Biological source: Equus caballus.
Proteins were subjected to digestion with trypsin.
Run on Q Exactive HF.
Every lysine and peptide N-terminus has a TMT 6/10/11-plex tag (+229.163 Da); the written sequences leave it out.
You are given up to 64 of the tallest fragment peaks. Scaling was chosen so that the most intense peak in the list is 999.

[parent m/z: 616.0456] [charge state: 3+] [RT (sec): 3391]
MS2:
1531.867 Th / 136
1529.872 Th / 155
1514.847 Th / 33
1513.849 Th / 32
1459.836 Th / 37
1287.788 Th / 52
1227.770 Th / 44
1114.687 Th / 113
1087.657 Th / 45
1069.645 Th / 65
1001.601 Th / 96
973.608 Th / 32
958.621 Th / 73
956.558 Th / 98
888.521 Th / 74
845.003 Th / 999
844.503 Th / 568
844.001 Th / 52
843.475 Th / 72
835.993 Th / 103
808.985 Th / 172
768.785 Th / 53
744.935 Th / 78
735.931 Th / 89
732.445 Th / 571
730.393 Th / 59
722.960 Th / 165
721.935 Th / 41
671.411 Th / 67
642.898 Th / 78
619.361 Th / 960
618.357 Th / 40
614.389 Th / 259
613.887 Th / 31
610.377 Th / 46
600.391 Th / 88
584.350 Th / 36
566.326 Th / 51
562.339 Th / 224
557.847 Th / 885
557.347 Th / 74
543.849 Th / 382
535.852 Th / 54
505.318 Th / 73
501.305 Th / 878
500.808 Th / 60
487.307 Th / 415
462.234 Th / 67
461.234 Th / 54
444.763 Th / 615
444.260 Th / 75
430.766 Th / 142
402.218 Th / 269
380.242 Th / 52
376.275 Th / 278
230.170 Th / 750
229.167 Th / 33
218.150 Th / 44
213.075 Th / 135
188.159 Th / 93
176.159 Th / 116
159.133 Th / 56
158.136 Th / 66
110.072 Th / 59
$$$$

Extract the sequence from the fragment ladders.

The precursor's neutral mass is 1845.115 Da, given m/z 616.0456 and charge 3+.

Take water plus a proton (19.018) as the start and read the y series from the C-terminus:
y1 376.275: +357.257 = K(+229.16)
y2 505.318: +129.043 = E
y3 562.339: +57.021 = G
y4 619.361: +57.022 = G
y5 732.445: +113.084 = L/I
y7 958.621: +226.176 = maybe L/I + L/I
y8 1087.657: +129.036 = E
From the last y ion to the whole peptide (MH+): 758.47 = a gap (residues unknown)

The b ions, taken from the N-terminus, build up from a proton (1.007):
b2 402.218: +401.211 = possibly D + G, after taking off the terminal +229.16 (order not shown)
b4 888.521: +486.303 = possibly E + K(+229.16) (order not shown)
b5 1001.601: +113.080 = L/I
b6 1114.687: +113.086 = L/I
b7 1227.770: +113.083 = L/I

Between the cleavages of b 402.218 and y 1087.657, by the precursor mass: 357.25 = K(+229.16)

That gives {401.211}KELLLGGEK; these steps do not settle the rest. L stands for leucine or isoleucine, which have the same mass.

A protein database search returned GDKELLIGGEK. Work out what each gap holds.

401.211 Da is [TMT6plex]-GD, whose residues add up to 401.211.
Peptide mass: 1845.118 Da (calculated).

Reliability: 99%
Peak identities:
y4 619.361
b6^2 557.847
b5^2 501.305
cleaved tag 230.170
b4^2 444.763
y5 732.445
y2-18 487.307
y1 376.275
b2 402.218
b7^2 614.389
y3 562.339
y9^2 722.960
b6 1114.687
b5 1001.601
b10^2 735.931
int(KEL) 600.391
b8^2 642.898
b4 888.521
y2 505.318
y7 958.621
b9^2 671.411
y8-18 1069.645
b3^2 380.242
y8 1087.657
b7 1227.770
a5 973.608